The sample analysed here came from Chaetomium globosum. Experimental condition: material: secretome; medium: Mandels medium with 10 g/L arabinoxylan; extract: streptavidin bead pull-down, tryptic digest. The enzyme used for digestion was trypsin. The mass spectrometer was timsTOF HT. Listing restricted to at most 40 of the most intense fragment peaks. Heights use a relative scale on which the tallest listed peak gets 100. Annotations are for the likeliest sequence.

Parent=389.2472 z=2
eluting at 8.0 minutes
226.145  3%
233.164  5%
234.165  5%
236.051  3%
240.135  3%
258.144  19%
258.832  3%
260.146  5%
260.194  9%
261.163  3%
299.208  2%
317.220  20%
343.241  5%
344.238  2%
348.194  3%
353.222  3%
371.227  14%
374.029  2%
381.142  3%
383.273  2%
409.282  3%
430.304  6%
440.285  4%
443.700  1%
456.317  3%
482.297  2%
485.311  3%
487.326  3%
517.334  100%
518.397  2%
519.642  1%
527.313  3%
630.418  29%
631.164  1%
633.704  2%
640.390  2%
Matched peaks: y2 260.194, y3 317.220, y4 430.304, y5 517.334, y6 630.418, b2 261.163, b3 348.194, y3-H2O 299.208, a2 233.164, int. SLG-H2O 240.135, int. SLG 258.144, int. ISLG 371.227
What it could be:
#1 FISLGLK [very high, 98%]
Modifications: none
Chemical formula: C38H64N8O9
Calculated monoisotopic mass: 776.4796 Da
Explained intensity: 77%
Bonds covered: 5 of 6
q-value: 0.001
Precursor neutral mass: 776.480 Da